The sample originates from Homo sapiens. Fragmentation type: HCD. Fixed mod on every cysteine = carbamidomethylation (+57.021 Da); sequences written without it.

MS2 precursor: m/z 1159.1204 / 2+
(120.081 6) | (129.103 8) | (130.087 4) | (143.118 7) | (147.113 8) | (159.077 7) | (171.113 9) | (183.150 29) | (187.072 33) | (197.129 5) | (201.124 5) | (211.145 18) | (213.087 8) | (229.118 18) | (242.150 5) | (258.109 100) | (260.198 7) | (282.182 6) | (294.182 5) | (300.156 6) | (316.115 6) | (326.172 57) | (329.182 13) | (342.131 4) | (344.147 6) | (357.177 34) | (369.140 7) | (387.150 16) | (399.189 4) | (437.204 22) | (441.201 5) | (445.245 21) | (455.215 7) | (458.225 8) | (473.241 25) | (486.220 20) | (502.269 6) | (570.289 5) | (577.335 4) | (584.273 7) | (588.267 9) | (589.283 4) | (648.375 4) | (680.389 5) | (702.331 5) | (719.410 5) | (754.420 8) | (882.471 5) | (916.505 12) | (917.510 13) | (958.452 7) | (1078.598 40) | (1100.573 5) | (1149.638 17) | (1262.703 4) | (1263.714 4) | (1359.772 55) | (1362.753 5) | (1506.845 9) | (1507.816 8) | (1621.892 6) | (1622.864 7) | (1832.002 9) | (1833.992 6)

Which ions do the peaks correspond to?
147.113: y1 +K; 260.198: y2 +L; 577.335: y5 +SMV; 648.375: y6 +A; 719.410: y7 +A; 882.471: y8 +Y; 1078.598: y10 +PV; 1149.638: y11 +A; 1359.772: y13 +PI; 680.389: y13^2+; 1506.845: y14 +F; 1832.002: y17 +PID; 916.505: y17^2+; 187.072: b2 +DA; 258.109: b3 +A; 357.177: b4 +V; 486.220: b5 +E; 958.452: b9; 129.103: y1-H2O; 130.087: y1-NH3; 159.077: a2; 329.182: a4; 458.225: a5; 143.118: int. AV-CO; 171.113: int. AV; 183.150: int. PI-CO; 197.129: int. PV; 201.124: int. VE-CO; 211.145: int. PI; 229.118: int. VE; 242.150: int. AAV; 282.182: int. PIA; 300.156: int. AVE; 326.172: int. VEP; 455.215: int. EPID; 473.241: int. PIDF; 502.269: int. PVYAA; 570.289: int. PIDFP; 120.081: immonium F

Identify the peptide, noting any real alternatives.
#1 DAAVEPIDFPIAPVYAASMVLK (confident, 99%)

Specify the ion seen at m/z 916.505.
Assignment for m/z 916.505: y17^2+, i.e. the last 17 residues (PIDFPIAPVYAASMVLK), charge 2+.

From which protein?
Acetyl-CoA acetyltransferase, mitochondrial (ACAT1, P24752), residues 317 to 338.

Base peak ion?
m/z 258.109 corresponds to b3, i.e. the first 3 residues (DAA), charge 1+.